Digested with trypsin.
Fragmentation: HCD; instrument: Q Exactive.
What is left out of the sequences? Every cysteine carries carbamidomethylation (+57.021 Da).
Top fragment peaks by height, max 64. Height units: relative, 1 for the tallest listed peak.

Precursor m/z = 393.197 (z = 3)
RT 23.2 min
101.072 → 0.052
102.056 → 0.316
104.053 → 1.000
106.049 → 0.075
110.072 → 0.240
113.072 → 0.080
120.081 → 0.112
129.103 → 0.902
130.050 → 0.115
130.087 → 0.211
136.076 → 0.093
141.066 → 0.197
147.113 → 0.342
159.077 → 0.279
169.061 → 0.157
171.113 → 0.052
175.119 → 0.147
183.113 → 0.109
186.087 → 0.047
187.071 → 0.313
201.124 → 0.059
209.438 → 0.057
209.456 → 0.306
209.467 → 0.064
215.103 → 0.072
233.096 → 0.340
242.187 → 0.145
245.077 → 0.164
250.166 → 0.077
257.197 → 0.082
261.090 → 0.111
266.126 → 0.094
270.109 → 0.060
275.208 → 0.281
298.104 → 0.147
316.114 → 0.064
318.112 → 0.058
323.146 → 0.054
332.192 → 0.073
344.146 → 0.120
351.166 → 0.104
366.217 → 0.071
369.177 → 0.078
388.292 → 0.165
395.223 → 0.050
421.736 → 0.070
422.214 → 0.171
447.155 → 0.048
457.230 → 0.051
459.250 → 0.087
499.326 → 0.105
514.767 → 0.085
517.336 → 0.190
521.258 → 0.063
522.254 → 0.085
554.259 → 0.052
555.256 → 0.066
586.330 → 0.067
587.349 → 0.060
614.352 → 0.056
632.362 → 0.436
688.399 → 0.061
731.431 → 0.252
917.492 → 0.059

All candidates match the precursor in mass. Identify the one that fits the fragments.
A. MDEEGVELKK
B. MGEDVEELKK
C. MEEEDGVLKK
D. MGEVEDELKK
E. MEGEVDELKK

Best fit: E
Matching the b and y ions to the spectrum gives 4 for A, 5 for B, 6 for C, 6 for D and 12 for E.

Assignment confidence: very strong, 99%
Assignments: 104.05 imm M | 129.10 y1-H2O | 632.36 y5 | 147.11 y1 | 233.10 a2 | 102.06 imm E | 187.07 int(EG) | 275.21 y2 | 159.08 int(EG-CO) | 731.43 y6 | 130.09 y1-NH3 | 517.34 y4 | 388.29 y3 | 245.08 int(DE) | 169.06 int(EG-H2O) | 298.10 int(EGE-H2O) | 242.19 int(LK) | 344.15 int(EVD) | 261.09 b2 | 499.33 y4-H2O | 459.25 y8++ | 514.77 y9-H2O++ | 257.20 y2-H2O | 250.17 y4-H2O++ | 215.10 int(VD) | 366.22 y6++ | 421.74 y7-H2O++ | 316.11 int(EGE) | 917.49 y8 | 318.11 b3 | 614.35 y5-H2O | 457.23 int(VDEL) | 447.16 b4